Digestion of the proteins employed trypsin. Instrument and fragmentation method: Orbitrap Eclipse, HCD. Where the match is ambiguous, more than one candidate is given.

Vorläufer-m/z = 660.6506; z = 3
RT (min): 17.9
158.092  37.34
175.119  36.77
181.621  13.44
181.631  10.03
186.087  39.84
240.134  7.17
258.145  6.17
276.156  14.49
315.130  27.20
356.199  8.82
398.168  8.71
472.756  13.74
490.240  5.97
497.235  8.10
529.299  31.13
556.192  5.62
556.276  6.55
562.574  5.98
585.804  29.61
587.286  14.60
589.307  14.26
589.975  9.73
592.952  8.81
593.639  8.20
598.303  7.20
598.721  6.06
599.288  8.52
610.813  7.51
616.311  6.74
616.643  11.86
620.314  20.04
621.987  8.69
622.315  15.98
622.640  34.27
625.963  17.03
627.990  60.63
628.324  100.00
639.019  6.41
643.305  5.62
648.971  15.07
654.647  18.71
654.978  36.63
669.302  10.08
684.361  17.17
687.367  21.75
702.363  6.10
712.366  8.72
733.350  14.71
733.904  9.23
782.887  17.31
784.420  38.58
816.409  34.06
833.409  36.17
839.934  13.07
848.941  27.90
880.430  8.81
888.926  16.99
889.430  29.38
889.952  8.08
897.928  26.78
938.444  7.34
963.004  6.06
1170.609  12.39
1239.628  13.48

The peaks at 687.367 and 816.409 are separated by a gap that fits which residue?
A difference of 129.042 is observed; it matches glutamate (E), residue mass 129.043.

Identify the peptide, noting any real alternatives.
NAETVKS[Phospho]PEKEGTPGVEK
How sure: 99%

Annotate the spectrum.
* 276.156 = y2
* 529.299 = y5
* 687.367 = y7
* 816.409 = y8
* 472.756 = y9++
* 1170.609 = y11
* 585.804 = y11++
* 669.302 = y12++
* 733.350 = y13++
* 782.887 = y14++
* 833.409 = y15++
* 897.928 = y16++
* 186.087 = b2
* 315.130 = b3
* 258.145 = y2-H2O
* 1239.628 = y12-H3PO4
* 620.314 = y12-H3PO4++
* 684.361 = y13-H3PO4++
* 784.420 = y15-H3PO4++
* 848.941 = y16-H3PO4++
* 888.926 = y16-H2O++
* 398.168 = b4-H2O
* 497.235 = b5-H2O
* 712.366 = b7-H3PO4
* 598.303 = b11-H3PO4++
* 158.092 = a2
* 627.990 = parent-H3PO4+++
* 654.647 = parent-H2O+++
* 654.978 = parent-NH3+++
* 628.324 = parent-H3PO4+++ isotope
* 889.430 = y16-H2O++ isotope

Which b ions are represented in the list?
b2 and b3.

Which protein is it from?
AP-3 complex subunit delta-1 (Ap3d1, G3HFA8), residues 819 to 836 (shared; other genes: 1).

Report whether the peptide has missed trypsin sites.
2 in total, after K6 and K10.